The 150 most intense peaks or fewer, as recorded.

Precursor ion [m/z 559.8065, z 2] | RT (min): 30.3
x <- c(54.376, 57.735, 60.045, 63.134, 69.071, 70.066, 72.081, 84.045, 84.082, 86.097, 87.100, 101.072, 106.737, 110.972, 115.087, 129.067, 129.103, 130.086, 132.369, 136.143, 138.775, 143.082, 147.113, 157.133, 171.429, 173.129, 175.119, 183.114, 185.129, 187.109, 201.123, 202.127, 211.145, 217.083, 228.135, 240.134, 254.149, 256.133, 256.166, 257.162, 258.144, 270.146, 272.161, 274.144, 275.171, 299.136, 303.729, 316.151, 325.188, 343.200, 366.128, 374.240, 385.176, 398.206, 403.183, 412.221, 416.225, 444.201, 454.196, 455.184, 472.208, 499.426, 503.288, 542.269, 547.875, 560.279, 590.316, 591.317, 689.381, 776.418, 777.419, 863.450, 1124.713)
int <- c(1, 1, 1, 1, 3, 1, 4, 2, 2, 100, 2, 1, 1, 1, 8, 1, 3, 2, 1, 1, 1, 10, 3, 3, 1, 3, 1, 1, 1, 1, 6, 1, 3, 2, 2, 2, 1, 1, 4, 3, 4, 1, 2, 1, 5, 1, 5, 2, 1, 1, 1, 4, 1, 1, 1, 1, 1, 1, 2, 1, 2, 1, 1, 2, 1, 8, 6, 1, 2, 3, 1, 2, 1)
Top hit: AAISSVSEVQK
Probability: 99%
Modifications: none
Elemental formula: C47H83N13O18
Theoretical neutral mass: 1117.5979 Da
Intensity explained: 81%
Protein match: Amino acid ABC transporter permease (FTRO_0041360, A0A3F3GZS3)
Protein positions: 122-132
Observed mass: 1117.598 Da
Residues whose order the peaks leave open: none
Peaks accounted for: 86.097 [Imm-L/I] | 143.082 [b2] | 115.087 [a2] | 590.316 [y5] | 201.123 [IS internal] | 275.171 [y2] | 256.166 [b3] | 374.240 [y3] | 72.081 [Imm-V] | 258.144 [y2-NH3] | 173.129 [IS-CO internal] | 157.133 [AI-CO internal] | 776.418 [y7] | 147.113 [y1] | 257.162 [y2-H2O] | 129.103 [y1-H2O] | 863.450 [y8] | 87.100 [Imm-L/I isotope] | 689.381 [y6] | 217.083 [SE internal] | 228.135 [VQ internal] | 316.151 [VSE internal] | 130.086 [y1-NH3] | 84.082 [Imm-K-NH3] | 272.161 [AIS internal] | 84.045 [Imm-E-H2O] | 343.200 [b4] | 183.114 [IS-H2O internal] | 101.072 [Imm-Q] | 777.419 [y7 isotope] | 185.129 [AI internal] | 325.188 [b4-H2O] | 591.317 [y5 isotope] | 254.149 [AIS-H2O internal] | 403.183 [SVSE internal] | 503.288 [y4] | 412.221 [b5-H2O] | 202.127 [IS internal isotope] | 187.109 [SV internal] | 60.045 [Imm-S]

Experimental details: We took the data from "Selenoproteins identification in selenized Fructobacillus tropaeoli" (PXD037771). The specimen is from Fructobacillus tropaeoli. Sample details: strain: CRL 2034; material: cell-free extract; medium: MRSf; time: 24 h growth; extract: size-exclusion chromatography selenium peak fraction, trypsin digest. Proteolysis: trypsin. Measured on Q Exactive HF (HCD).